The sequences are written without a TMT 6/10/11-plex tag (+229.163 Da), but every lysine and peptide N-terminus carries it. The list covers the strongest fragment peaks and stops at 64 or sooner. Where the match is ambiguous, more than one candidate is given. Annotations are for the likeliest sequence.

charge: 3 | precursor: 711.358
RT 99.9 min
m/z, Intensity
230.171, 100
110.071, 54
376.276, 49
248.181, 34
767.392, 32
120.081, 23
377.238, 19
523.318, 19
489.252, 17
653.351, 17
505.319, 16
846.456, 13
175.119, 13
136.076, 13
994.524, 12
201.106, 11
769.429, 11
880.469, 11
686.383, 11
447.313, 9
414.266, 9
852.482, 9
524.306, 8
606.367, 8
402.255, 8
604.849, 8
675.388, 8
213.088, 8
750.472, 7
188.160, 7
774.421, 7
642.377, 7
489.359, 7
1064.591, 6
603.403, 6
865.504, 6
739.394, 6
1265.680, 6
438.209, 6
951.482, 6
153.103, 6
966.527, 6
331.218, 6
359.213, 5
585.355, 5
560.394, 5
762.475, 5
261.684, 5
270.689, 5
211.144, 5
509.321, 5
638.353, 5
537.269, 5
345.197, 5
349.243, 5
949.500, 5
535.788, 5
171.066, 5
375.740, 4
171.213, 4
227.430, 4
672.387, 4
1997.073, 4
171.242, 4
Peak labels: y1 = 376.276, y2 = 505.319, y4 = 739.394, b1 = 377.238, b2 = 524.306, b3 = 653.351, b4 = 767.392, b5 = 880.469, b6 = 994.524, y4-CH4SO = 675.388, y6-CH4SO = 846.456, a1 = 349.243, a5 = 852.482, a6 = 966.527, immonium F = 120.081, tag ion = 230.171
Plausible peptides:
1) FFENLNPMGNSM(+15.99)EK | fairly confident
2) FFENLNPM(+15.99)GNSMEK | doubtful
The site of the modification is ambiguous.
PTMs: oxidation on M12; Calculated mass: 2131.0484 Da; Cleavages seen: 9 of 13; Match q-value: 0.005; Protein match: Son of sevenless homolog 1 (SOS1, Q07889); Species: Homo sapiens; Stretches of unproven order: P7-N10, S11-M12

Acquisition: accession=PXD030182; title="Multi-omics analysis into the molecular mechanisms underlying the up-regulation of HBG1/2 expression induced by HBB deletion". The sample was taken from Homo sapiens. The digestion used trypsin. MS instrument: LTQ Orbitrap | fragmentation: HCD.